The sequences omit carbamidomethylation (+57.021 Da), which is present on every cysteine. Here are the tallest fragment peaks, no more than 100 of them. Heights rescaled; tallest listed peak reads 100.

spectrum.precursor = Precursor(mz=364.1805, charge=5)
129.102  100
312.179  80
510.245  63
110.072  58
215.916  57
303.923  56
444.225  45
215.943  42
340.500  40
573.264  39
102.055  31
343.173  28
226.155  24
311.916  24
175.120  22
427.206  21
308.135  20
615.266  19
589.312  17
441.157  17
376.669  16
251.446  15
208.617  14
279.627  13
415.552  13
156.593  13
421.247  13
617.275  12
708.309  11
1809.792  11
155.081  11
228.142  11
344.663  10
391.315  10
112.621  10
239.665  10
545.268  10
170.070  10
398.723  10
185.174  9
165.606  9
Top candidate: ARDTEPKPGLHGMDHR
Confidence: 90%
Calculated monoisotopic mass: 1815.8798 Da
Cleavages seen: 11 of 15
Protein match: IQ motif and SEC7 domain-containing protein 1 (Iqsec1, Q8R0S2)
Position in protein: 274-289
Organism: Mus musculus
Measured neutral mass: 1815.866 Da
Stretches of unproven order: A1-R2, P6-K7, P8-L10
Peak labels: 102.055 (imm E), 110.072 (imm H), 155.081 (internal PG), 156.593 (y2++), 175.120 (y1), 226.155 (internal PK), 228.142 (b2), 251.446 (y6+++), 279.627 (y4++), 308.135 (y5++), 312.179 (y2), 340.500 (y9+++), 343.173 (b3), 376.669 (y6++), 415.552 (y11+++), 427.206 (y3), 441.157 (internal HGMD), 444.225 (b4), 510.245 (y9++), 545.268 (a5), 573.264 (b5), 615.266 (y5)

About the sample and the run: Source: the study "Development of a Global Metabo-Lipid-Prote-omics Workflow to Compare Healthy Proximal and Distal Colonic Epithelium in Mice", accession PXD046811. The sample originates from Mus musculus. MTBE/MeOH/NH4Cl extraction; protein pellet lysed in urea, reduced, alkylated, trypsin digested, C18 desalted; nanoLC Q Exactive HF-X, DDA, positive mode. The sample: genotype: wild type; health: healthy. Digestion was done with trypsin. Instrument and fragmentation method: Q Exactive HF-X, HCD.